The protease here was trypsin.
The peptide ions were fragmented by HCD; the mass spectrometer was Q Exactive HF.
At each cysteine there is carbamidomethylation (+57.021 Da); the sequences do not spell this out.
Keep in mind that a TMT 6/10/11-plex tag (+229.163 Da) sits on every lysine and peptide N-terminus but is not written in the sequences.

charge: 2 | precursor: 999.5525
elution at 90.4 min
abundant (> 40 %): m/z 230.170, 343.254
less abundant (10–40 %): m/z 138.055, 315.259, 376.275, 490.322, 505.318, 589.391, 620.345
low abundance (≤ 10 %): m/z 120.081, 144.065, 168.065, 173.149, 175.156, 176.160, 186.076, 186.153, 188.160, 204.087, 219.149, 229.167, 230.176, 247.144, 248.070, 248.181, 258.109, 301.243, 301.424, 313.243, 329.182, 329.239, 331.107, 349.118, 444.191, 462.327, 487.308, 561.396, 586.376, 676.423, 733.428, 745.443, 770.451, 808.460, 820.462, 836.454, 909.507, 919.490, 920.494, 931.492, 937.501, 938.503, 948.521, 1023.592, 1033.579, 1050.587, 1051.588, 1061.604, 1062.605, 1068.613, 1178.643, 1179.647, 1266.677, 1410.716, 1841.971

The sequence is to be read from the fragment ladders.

For the precursor at m/z 999.5525 in charge state 2+, the neutral mass is 1997.090 Da.

y ladder, read from the C-terminal end, beginning with water plus a proton (19.018):
y1 376.275: +357.257 = K(+229.16)
y2 505.318: +129.043 = E
y3 620.345: +115.027 = D
y4 733.428: +113.083 = L/I
y5 820.462: +87.034 = S
y6 948.521: +128.059 = Q
y7 1061.604: +113.083 = L/I
What is left from the last y ion to MH+: 936.49 = a stretch that the mass alone does not identify

b series read N-terminus first; origin at a proton (1.007):
b1 343.254: +342.247 = L/I with the terminal +229.16
b2 490.322: +147.068 = F
b3 589.391: +99.069 = V
b4 676.423: +87.032 = S
b5 836.454: +160.031 = C(+57.02)
b6 937.501: +101.047 = T
b7 1050.587: +113.086 = L/I
b8 1178.643: +128.056 = Q

Calculated mass 1997.091 Da; matched peptide LFVSCTIQSIDEK. The steps do not tell L from I, so the letters chosen there are not shown by the ladders.

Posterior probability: 0.99
Fragment assignments:
F immonium	120.081
int. FV-CO	219.149
cleaved tag	230.170
int. FV	247.144
int. SC	248.070
a1	315.259
int. IQS	329.182
int. SCT-H2O	331.107
b1	343.254
int. SCT	349.118
y1	376.275
a2	462.327
y2-H2O	487.308
b2	490.322
y2	505.318
a3	561.396
b3	589.391
y3	620.345
b4	676.423
y4	733.428
a5	808.460
y5	820.462
b5	836.454
a6	909.507
b6-H2O	919.490
y6-NH3	931.492
b6	937.501
y6	948.521
b7	1050.587
b7 iso1	1051.588
y7	1061.604
y7 iso1	1062.605
b8	1178.643